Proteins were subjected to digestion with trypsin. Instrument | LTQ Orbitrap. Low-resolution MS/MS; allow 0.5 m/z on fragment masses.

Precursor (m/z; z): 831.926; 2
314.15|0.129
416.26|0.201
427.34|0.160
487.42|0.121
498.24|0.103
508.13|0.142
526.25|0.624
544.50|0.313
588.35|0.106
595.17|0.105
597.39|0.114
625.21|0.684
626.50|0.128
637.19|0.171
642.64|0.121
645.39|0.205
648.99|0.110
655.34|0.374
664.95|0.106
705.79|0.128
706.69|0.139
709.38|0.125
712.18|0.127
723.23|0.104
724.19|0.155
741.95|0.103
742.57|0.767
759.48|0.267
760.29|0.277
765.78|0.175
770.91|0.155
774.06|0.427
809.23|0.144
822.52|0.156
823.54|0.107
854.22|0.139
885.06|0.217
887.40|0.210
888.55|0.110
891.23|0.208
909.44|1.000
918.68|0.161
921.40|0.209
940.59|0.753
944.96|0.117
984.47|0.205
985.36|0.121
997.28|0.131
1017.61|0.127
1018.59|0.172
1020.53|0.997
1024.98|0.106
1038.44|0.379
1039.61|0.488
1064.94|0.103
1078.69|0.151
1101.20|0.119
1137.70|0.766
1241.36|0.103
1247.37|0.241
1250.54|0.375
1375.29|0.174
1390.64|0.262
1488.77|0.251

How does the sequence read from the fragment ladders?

Precursor neutral mass is 1661.837 Da (m/z 831.926, charge state 2+).

y ladder (C-terminus first), start = water + proton (19.018):
y? 416.26: +397.24 = a gap, not read here
y? 487.42: +71.16 = A
y? 544.50: +57.08 = G
y? 645.39: +100.89 = T
y? 742.57: +97.18 = P
y? 909.44: +166.87 = a gap, not read here
y? 1038.44: +129.00 = E
y? 1137.70: +99.26 = V
y? 1250.54: +112.84 = L/I
Between the last y ion and the whole peptide (MH+): 412.30 = a gap, not read here

b series from the N-terminal end, starting value H+ (1.007):
b? 314.15: +313.14 = a gap, not read here
b? 526.25: +212.10 = a gap, perhaps D + P, or L/I + V
b? 625.21: +98.96 = V
b? 921.40: +296.19 = a gap, not read here
b? 1018.59: +97.19 = P
b? 1488.77: +470.18 = a gap, not read here
Difference between MH+ less water and the last b ion: 156.06 = R

Given the precursor mass, the b ion at 314.15 and the y ion at 1250.54 break bonds that are 99.16 apart: V
Given the precursor mass, the b ion at 1488.77 and the y ion at 416.26 break bonds that are 241.18 apart: a gap, perhaps K/Q + L/I

That gives [313.14]VLVE[166.87]PTGA[241.18]R; these steps do not settle the rest. L is written for L/I.

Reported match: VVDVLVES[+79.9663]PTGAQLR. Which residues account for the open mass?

313.14 = VVD (calculated 313.164)
166.87 = S[+79.9663] (calculated 166.998)
241.18 = QL (calculated 241.143)
Total: 1661.839 Da calculated, 1661.837 Da from the precursor.

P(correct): 0.99
Peak identities: b(3)+ = 314.15; y(3)+ = 416.26; y(4)+ = 487.42; a(5)+ = 498.24; b(5)+ = 526.25; y(5)+ = 544.50; a(6)+ = 597.39; b(6)+ = 625.21; y(6)+ = 645.39; y(7)+ = 742.57; y(8)+ = 909.44; b(8)+ = 921.40; y(9)-H3PO4+ = 940.59; b(9)+ = 1018.59; y(9)+ = 1038.44; y(10)-H3PO4+ = 1039.61; b(11)-H3PO4+ = 1078.69; y(10)+ = 1137.70; y(11)+ = 1250.54; b(14)-H3PO4+ = 1390.64; b(14)+ = 1488.77